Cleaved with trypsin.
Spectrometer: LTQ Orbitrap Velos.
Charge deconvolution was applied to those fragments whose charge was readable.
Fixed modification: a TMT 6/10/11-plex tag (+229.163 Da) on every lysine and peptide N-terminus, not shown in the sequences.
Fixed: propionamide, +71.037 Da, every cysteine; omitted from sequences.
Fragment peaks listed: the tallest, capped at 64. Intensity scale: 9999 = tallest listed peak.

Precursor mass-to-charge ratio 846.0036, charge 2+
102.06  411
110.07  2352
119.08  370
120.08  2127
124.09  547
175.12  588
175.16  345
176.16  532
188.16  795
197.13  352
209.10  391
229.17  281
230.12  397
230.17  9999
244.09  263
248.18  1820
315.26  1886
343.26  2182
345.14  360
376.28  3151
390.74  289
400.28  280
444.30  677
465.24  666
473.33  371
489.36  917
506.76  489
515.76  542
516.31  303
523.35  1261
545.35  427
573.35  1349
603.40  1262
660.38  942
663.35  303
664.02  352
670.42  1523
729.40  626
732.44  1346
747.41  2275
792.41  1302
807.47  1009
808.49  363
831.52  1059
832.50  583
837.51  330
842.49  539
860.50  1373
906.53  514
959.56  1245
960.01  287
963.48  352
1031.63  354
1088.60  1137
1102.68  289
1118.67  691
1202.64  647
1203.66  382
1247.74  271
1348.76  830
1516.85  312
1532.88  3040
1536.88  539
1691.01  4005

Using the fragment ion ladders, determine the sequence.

Neutral mass 1689.993 Da (precursor m/z 846.0036, 2+).

y series, C-terminal end first, starting from the mass of water plus a proton (19.018):
y1 376.28: +357.26 = K(+229.16)
y2 489.36: +113.08 = L/I
y3 603.40: +114.04 = N
y4 732.44: +129.04 = E
y5 831.52: +99.08 = V
y7 1031.63: +200.11 = possibly L/I + S, or T + V (order not shown)
y8 1118.67: +87.04 = S
y10 1348.76: +230.09 = possibly E + T, or M + V (order not shown)
Mass difference, last y ion to MH+: 342.24 = L/I with the terminal +229.16

b ladder, read from the N-terminal end, beginning with a proton (1.007):
b1 343.26: +342.25 = L/I with the terminal +229.16
b2 444.30: +101.04 = T
b3 573.35: +129.05 = E
b4 660.38: +87.03 = S
b5 747.41: +87.03 = S
b6 860.50: +113.09 = L/I
b7 959.56: +99.06 = V
b8 1088.60: +129.04 = E
b9 1202.64: +114.04 = N
Last b ion to MH+ minus water: 470.35 = possibly K(+229.16) + L/I (order not shown)

The assignment is ITESSIVENLK, and calculation gives its mass as 1689.992 Da. The masses do not tell L from I, so that choice is not read from the ladders.

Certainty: 0.99
Marked peaks: 376.28: y(1); 489.36: y(2); 603.40: y(3); 732.44: y(4); 831.52: y(5); 1031.63: y(7); 1118.67: y(8); 1348.76: y(10); 343.26: b(1); 444.30: b(2); 573.35: b(3); 660.38: b(4); 747.41: b(5); 860.50: b(6); 959.56: b(7); 1088.60: b(8); 1202.64: b(9); 729.40: b(5)-H2O; 842.49: b(6)-H2O; 315.26: a(1); 545.35: a(3); 832.50: a(6); 1691.01: prec; 102.06: imm E; 230.17: tag ion